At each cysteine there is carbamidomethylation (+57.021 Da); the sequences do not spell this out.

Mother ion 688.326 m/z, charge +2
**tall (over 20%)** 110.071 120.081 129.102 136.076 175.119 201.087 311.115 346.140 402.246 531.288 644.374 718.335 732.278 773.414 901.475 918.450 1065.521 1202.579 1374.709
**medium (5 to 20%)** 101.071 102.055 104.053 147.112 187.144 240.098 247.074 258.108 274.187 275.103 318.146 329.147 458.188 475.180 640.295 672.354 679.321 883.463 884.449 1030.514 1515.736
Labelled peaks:
| m/z | ion |
|---|---|
| 175.12 | y(1) +R |
| 274.19 | y(2) +V |
| 402.25 | y(3) +Q |
| 531.29 | y(4) +E |
| 644.37 | y(5) +L |
| 773.41 | y(6) +E |
| 901.48 | y(7) +Q |
| 1030.51 | y(8) +E |
| 275.10 | b(2) +[Gln->pyro-Glu]-QY |
| 346.14 | b(3) +A |
| 475.18 | b(4) +E |
| 732.28 | b(6) +QE |
| 883.46 | y(7)-H2O |
| 884.45 | y(7)-NH3 |
| 318.15 | a(3) |
| 679.32 | prec-H2O 2+ |
| 201.09 | int. AE |
| 240.10 | int. EQ-H2O |
| 258.11 | int. EQ |
| 329.15 | int. AEQ |
| 458.19 | int. AEQE |
| 101.07 | immonium Q |
| 102.06 | immonium E |
| 136.08 | immonium Y |
Rank 1: [Gln->pyro-Glu]-QYAEQELEQVR
ID confidence: almost certain
Competing matches: none
Modified residues: cyclisation to pyroglutamate on the N-terminus; Chemical formula: C59H90N16O22; Calculated mass: 1374.6416 Da; Matched intensity: 57%; Bonds covered: 9 of 10; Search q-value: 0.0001; Precursor neutral mass: 1374.637 Da; Order not shown by the fragments: Q1-Y2

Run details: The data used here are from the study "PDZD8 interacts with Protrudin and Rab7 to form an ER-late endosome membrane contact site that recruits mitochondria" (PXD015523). Sample organism: Homo sapiens. Recorded for this sample: strain: HCT116; material: cells; treatment: DSP crosslinking; extract: immunoprecipitation, on-bead tryptic digest. The peptides result from digestion with trypsin. MS instrument: Q Exactive Plus. Charge deconvolution was applied to those fragments whose charge was readable.